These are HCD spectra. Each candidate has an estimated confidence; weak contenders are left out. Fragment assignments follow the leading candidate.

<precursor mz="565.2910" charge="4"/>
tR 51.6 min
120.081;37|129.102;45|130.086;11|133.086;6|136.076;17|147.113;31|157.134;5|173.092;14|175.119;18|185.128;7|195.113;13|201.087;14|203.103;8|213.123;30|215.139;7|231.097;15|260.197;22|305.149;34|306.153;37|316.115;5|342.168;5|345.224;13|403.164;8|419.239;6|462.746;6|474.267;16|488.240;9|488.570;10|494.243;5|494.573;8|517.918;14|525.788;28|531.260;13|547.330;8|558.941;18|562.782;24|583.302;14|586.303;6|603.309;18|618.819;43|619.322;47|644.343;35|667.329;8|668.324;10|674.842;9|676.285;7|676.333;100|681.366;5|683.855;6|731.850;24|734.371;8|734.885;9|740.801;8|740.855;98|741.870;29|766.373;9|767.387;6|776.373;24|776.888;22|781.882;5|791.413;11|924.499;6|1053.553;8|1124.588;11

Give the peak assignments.
y1 +R 175.119 | y3 +VA 345.224 | y4 +E 474.267 | y5 +E 603.309 | y6 +Y 766.373 | y8^2 +RK 525.788 | y9^2 +D 583.302 | y10^2 +A 618.819 | y11^2 +D 676.333 | y12^2 +E 740.855 | y12^3 494.243 | y13^2 +A 776.373 | y13^3 517.918 | y11-18^2 667.329 | y12-18^2 731.850 | int. AED 316.115 | imm Y 136.076 | y12^3 iso1 494.573 | y10^2 iso1 619.322

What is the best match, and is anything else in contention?
KEAKHIAEDADRKYEEVAR
Probability correct: 0.99
Also possible: none

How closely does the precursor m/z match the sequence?
The calculated m/z comes out at 565.2936, for an error of -4.5 ppm.

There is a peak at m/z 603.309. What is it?
Peak at m/z 603.309, assigned y5: the last 5 residues (EEVAR), charge 1+.

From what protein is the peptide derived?
Tropomyosin alpha-1 chain (TPM1, P09493), residues 149 to 167.

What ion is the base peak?
Identity of m/z 676.333: y11^2 - the last 11 residues (DADRKYEEVAR), charge 2+.